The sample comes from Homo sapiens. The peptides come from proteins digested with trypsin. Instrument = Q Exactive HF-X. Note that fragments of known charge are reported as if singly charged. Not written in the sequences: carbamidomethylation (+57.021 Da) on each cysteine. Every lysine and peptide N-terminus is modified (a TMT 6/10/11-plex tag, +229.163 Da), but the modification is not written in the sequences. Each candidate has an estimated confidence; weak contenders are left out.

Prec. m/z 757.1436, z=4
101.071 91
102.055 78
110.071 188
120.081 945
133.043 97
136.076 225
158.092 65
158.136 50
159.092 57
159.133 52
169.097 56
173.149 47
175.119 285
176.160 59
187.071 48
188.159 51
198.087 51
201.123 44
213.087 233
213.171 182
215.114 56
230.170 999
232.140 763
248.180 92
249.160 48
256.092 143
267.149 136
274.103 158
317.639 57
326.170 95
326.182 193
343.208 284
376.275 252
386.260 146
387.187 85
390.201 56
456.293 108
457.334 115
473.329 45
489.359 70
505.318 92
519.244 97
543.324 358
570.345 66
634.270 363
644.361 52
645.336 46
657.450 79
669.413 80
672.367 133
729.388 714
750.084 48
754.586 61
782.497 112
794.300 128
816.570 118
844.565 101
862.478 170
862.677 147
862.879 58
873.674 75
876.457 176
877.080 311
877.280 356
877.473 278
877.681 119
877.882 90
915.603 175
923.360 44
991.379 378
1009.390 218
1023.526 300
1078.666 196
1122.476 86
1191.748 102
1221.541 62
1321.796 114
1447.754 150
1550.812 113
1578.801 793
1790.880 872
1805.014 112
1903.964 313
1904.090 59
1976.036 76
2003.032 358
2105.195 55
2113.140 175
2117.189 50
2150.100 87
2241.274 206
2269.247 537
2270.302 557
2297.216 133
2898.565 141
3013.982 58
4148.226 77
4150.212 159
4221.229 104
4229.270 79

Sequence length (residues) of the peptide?
It has 22 residues.

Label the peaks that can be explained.
y1: 175.119
y3: 343.208
y4: 456.293
y5: 543.324
y6: 672.367
y7: 729.388
y8: 876.457
y9: 1023.526
y13: 1447.754
y14: 1805.014
y15: 1904.090
b1: 390.201
b2: 519.244
b3: 634.270
b4: 794.300
b6: 1009.390
b7: 1122.476
b8: 1221.541
b9: 1578.801
b11: 1790.880
b12: 1903.964
b13: 2003.032
b14: 2150.100
y1-NH3: 158.092
y3-NH3: 326.182
b6-H2O: 991.379
a9: 1550.812
internal-PA: 169.097
internal-GE: 187.071
internal-SL: 201.123
internal-PD: 213.087
internal-GES-H2O: 256.092
internal-GES: 274.103
internal-PDI: 326.170
internal-GESL: 387.187
internal-VK: 457.334
internal-KPD: 570.345
internal-SLVK: 657.450
internal-VKPD: 669.413
imm Q: 101.071
imm E: 102.055
imm F: 120.081
imm C(cam): 133.043
tag ion: 230.170

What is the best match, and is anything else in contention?
CEDCQSLVKPDIVFFGESLPAR
Reliability: 0.99

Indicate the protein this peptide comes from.
NAD-dependent protein deacetylase sirtuin-2 (SIRT2, Q8IXJ6), residues 221 to 242.